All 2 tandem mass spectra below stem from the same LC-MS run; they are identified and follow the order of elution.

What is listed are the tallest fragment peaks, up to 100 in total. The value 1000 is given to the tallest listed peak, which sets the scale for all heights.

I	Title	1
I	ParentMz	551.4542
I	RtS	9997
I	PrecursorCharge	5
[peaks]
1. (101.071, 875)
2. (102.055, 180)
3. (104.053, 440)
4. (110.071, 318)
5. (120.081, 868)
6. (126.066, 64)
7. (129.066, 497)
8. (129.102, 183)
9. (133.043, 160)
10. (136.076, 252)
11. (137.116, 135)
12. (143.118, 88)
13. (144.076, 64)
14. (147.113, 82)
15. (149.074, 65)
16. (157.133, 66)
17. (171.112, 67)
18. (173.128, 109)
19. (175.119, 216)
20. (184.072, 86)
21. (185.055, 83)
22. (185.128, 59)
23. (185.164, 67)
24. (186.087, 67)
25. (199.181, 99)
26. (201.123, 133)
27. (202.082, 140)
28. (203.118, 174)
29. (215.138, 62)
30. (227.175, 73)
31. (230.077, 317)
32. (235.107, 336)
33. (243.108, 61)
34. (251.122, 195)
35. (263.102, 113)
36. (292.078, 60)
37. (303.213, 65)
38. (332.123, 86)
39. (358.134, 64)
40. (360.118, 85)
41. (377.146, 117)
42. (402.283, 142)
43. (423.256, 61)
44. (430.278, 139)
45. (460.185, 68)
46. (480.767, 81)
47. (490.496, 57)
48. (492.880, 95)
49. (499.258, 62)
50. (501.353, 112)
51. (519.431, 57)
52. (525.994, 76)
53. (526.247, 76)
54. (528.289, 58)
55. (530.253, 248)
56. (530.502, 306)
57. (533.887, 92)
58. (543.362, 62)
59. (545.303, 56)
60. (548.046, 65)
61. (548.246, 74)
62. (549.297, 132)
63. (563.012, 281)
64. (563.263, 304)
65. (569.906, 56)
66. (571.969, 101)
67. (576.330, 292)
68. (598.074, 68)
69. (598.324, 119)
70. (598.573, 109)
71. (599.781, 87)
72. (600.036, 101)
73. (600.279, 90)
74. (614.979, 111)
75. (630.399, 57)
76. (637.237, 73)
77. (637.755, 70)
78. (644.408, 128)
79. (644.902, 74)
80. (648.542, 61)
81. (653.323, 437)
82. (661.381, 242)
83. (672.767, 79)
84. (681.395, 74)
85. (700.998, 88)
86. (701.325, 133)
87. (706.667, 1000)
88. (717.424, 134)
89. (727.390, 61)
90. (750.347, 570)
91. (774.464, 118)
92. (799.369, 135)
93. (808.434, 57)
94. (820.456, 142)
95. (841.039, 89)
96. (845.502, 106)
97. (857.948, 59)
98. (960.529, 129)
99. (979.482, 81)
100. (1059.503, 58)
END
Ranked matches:
1. GANDFMC[Carbamidomethyl]DEMERSLHDALC[Carbamidomethyl]VVKR (confidence 99%)
Theoretical neutral mass: 2752.2190 Da | Precursor mass error: +5.7 ppm | Protein match: T-complex protein 1 subunit alpha (TCP1, P17987) | Order not shown by the fragments: G1-A2, E11-L14
Fragment matches: 101.071: a2 | 102.055: immonium E | 104.053: immonium M | 110.071: immonium H | 120.081: immonium F | 129.066: b2 | 133.043: immonium C(cam) | 157.133: internal AL-CO | 173.128: internal SL-CO | 175.119: y1 | 185.128: internal AL | 186.087: internal AN | 201.123: internal SL | 202.082: internal ND-CO | 230.077: internal ND | 235.107: internal DF-CO | 243.108: b3 | 263.102: internal DF | 292.078: internal MC[Carbamidomethyl] | 303.213: y2 | 358.134: b4 | 377.146: internal NDF | 402.283: y3 | 423.256: y7++ | 460.185: internal DALC[Carbamidomethyl] | 480.767: y8++ | 501.353: y4 | 528.289: y13+++ | 548.046: parent-NH3^5 | 548.246: parent-NH3^5 isotope | 549.297: y9++ | 571.969: y14+++ | 598.573: b15+++ | 614.979: y15+++ | 653.323: y16+++ | 661.381: y5 | 706.667: y17+++ | 750.347: y18+++ | 774.464: y6 | 799.369: y19+++ | 845.502: y7 | 960.529: y8 | 979.482: y16++ | 1059.503: y17++

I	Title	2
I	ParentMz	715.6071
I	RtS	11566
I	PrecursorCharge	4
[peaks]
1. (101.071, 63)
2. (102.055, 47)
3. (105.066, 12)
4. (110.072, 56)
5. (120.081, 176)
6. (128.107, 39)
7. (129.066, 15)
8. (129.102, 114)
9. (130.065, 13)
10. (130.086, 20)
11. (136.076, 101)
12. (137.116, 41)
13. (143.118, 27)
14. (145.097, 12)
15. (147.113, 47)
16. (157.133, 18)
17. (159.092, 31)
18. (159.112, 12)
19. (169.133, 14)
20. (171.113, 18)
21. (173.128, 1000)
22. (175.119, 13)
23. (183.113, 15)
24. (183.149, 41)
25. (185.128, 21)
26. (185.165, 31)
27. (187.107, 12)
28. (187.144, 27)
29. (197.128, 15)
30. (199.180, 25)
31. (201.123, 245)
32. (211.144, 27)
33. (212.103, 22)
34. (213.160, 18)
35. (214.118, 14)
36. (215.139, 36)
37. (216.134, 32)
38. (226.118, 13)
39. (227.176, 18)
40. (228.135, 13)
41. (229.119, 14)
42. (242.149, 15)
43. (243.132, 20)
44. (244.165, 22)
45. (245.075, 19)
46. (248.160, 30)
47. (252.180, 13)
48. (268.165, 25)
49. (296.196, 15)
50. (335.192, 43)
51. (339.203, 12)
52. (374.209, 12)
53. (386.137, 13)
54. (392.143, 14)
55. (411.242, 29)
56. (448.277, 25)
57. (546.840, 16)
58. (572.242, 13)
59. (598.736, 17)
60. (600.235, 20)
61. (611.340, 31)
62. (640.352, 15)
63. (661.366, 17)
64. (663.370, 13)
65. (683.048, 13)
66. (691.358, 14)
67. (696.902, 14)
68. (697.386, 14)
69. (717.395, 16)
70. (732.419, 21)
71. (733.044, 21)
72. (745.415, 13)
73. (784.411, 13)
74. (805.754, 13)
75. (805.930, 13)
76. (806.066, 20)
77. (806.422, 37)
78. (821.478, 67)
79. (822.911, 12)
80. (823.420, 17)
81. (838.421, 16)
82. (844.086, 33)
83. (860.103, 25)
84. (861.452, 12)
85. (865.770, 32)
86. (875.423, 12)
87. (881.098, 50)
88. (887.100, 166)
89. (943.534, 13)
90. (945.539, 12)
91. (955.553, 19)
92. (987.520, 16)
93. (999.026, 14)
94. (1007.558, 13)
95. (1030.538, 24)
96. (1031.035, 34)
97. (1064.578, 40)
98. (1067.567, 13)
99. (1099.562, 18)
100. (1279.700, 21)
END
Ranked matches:
1. SIEDFAHSSFQM[Oxidation]ALSKGWPLYLSTK (confidence 99%)
Theoretical neutral mass: 2858.3949 Da | Precursor mass error: +1.5 ppm | Protein match: Isocitrate dehydrogenase [NADP] cytoplasmic (IDH1, O75874) | Order not shown by the fragments: S1-I2, D4-A6, S8-Q11, S15-K16, P19-L20
Fragment matches: 101.071: immonium Q | 102.055: immonium E | 110.072: immonium H | 120.081: immonium F | 129.102: y1-H2O | 130.086: y1-NH3 | 136.076: immonium Y | 147.113: y1 | 157.133: internal AL-CO | 173.128: a2 | 183.113: b2-H2O | 183.149: internal PL-CO | 185.128: internal AL | 201.123: b2 | 211.144: internal PL | 215.139: internal IE-CO | 216.134: internal SK | 243.132: internal IE | 245.075: internal ED | 248.160: y2 | 335.192: y3 | 374.209: internal PLY | 392.143: internal EDF | 411.242: y7++ | 448.277: y4 | 611.340: y5 | 640.352: y11++ | 696.902: y12++ | 732.419: y13++ | 733.044: y19+++ | 805.930: y14++ | 821.478: y7 | 844.086: y22+++ | 861.452: y15-NH3++ | 887.100: y23+++ | 1007.558: y8 | 1030.538: y18++ | 1031.035: y18++ isotope | 1064.578: y9 | 1279.700: y11

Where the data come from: In terms of species, the sample is from Homo sapiens. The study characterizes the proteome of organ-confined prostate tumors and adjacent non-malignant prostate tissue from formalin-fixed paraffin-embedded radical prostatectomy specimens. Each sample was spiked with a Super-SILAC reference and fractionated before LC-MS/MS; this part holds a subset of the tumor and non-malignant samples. The digestion used trypsin. Which fragmentation method? HCD.